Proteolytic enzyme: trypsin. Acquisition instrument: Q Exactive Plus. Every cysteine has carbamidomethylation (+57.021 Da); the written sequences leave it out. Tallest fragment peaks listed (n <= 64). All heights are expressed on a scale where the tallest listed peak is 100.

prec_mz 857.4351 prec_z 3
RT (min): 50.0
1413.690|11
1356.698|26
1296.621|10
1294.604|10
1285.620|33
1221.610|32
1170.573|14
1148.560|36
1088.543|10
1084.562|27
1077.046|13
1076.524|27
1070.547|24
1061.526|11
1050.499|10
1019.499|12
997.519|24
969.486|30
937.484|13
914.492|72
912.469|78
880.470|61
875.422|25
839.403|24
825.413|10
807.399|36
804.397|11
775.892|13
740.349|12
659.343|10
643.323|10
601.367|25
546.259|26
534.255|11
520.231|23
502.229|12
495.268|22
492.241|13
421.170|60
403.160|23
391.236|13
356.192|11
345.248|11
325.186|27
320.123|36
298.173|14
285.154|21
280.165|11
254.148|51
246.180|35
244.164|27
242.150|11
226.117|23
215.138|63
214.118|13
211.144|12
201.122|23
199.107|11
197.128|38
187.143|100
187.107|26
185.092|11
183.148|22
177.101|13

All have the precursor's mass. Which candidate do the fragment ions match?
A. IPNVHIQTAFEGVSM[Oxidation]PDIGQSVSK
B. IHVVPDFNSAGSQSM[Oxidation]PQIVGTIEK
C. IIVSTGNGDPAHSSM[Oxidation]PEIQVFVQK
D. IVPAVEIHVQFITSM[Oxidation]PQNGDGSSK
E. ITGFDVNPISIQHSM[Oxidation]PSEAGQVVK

Which one? E, ITGFDVNPISIQHSM[Oxidation]PSEAGQVVK.

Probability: 99%
Fragment ions: 246.18 (y2); 345.25 (y3); 601.37 (y6); 914.49 (y9); 1061.53 (y10); 1148.56 (y11); 1285.62 (y12); 1413.69 (y13); 807.40 (y15²⁺); 912.47 (y17²⁺); 969.49 (y18²⁺); 1076.52 (y20²⁺); 215.14 (b2); 534.26 (b5); 1084.56 (y11-CH4SO); 880.47 (y17-CH4SO²⁺); 937.48 (y18-CH4SO²⁺); 197.13 (b2-H2O); 254.15 (b3-H2O); 187.14 (a2); 244.16 (a3); 183.15 (int PI-CO); 185.09 (int PS); 201.12 (int IS); 211.14 (int PI); 214.12 (int VN); 242.15 (int IQ); 280.17 (int PIS-H2O); 285.15 (int GQV); 298.17 (int PIS); 320.12 (int GFD); 325.19 (int NPI); 356.19 (int AGQV); 421.17 (int TGFD)